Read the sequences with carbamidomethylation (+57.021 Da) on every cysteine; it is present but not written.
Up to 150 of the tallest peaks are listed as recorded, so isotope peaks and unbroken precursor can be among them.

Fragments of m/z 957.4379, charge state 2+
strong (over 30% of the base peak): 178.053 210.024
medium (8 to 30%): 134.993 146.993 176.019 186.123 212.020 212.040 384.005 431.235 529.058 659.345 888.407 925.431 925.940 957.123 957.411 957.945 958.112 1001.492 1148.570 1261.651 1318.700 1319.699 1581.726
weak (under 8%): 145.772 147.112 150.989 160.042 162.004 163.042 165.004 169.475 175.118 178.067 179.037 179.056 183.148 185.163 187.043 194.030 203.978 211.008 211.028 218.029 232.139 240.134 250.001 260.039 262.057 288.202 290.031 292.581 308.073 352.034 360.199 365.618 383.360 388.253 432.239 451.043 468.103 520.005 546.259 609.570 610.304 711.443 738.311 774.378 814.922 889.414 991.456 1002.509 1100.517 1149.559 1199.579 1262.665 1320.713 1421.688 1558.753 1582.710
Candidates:
1. GKM(ox)CCLFINDLDAGAGR - secure, 99%
Calculated monoisotopic mass: 1912.8594 Da
Error: +1.0 ppm
Taxon: Arabidopsis thaliana
Measured neutral mass: 1912.861 Da
Interpreted peaks: 175.118 y(1), 186.123 b(2), 232.139 y(2), 360.199 y(4), 431.235 y(5), 432.239 y(5) iso1, 468.103 int M(ox)CC, 546.259 y(6), 659.345 y(7), 774.378 y(8), 888.407 y(9), 889.414 y(9) iso1, 925.431 precursor-CH4SO++, 925.940 precursor-CH4SO++ iso1, 1001.492 y(10), 1002.509 y(10) iso1, 1148.570 y(11), 1149.559 y(11) iso1, 1261.651 y(12), 1262.665 y(12) iso1, 1421.688 y(13), 1581.726 y(14), 1582.710 y(14) iso1

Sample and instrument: The origin of the sample is Arabidopsis thaliana. Acquisition was done on Q Exactive.